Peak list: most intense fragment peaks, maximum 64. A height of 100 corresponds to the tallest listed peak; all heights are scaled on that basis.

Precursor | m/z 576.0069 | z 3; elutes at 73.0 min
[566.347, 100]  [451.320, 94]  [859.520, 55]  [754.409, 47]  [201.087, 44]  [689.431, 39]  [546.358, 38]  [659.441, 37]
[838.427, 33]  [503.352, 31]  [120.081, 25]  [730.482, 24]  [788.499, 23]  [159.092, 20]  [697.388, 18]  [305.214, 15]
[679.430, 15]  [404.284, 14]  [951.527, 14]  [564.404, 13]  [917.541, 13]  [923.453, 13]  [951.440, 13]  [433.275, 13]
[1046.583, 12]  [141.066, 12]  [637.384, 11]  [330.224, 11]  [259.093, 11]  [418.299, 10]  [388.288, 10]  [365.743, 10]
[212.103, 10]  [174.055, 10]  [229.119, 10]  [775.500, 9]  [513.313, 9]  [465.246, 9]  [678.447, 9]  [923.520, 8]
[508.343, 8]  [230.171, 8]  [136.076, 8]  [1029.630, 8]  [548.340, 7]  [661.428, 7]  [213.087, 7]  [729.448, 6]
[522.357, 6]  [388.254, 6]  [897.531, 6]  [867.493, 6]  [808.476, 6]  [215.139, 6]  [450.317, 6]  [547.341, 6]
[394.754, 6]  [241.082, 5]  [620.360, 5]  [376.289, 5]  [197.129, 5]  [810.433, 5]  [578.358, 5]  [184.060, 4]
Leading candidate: [TMTpro]-QLIAELGMDK[TMTpro]
Estimated confidence: 99%
Formula: C64[13C]14H134N14[15N]4O22S
Calculated monoisotopic mass: 1724.9992 Da
Precursor mass error: -0.2 ppm
Explained intensity: 48%
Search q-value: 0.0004
From protein: E3 ubiquitin-protein ligase UBR4 (Ubr4, A2AN08)
Neutral mass: 1724.999 Da
Cleavage: one end was not made by the enzyme
Residues the ladder does not order: none
Fragment matches:
mz,ion
201.09,int AE
305.21,tag ion
433.28,b1
451.32,y1
546.36,b2
548.34,y2-18
566.35,y2
659.44,b3
697.39,y3
730.48,b4
754.41,y4
859.52,b5
867.49,y5
1029.63,b7

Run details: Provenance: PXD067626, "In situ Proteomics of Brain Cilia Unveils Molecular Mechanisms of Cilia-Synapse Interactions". Taxon: Mus musculus. Experimental condition: extract: streptavidin-enriched biotinylated proteins; fraction: fraction 6. Proteins were digested with trypsin. Fragmentation type: HCD.